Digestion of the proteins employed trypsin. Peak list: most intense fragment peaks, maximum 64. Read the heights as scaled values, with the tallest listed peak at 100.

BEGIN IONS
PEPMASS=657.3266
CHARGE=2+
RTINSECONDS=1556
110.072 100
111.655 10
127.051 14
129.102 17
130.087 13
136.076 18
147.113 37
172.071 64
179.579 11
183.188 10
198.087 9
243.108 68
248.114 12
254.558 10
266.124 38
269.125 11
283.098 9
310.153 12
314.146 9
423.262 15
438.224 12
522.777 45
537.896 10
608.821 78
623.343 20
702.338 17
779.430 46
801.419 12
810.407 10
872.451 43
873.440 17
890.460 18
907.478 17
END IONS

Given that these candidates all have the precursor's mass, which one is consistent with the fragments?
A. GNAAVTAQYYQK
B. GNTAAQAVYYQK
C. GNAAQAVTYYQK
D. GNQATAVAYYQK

GNAAQAVTYYQK, choice C. Ion matches (b and y): 4 for A, 2 for B, 7 for C and 2 for D.

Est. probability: 0.99
Fragment matches:
m/z 147.11: y1
m/z 702.34: y5
m/z 801.42: y6
m/z 872.45: y7
m/z 172.07: b2
m/z 243.11: b3
m/z 314.15: b4
m/z 129.10: y1-H2O
m/z 130.09: y1-NH3
m/z 136.08: Imm-Y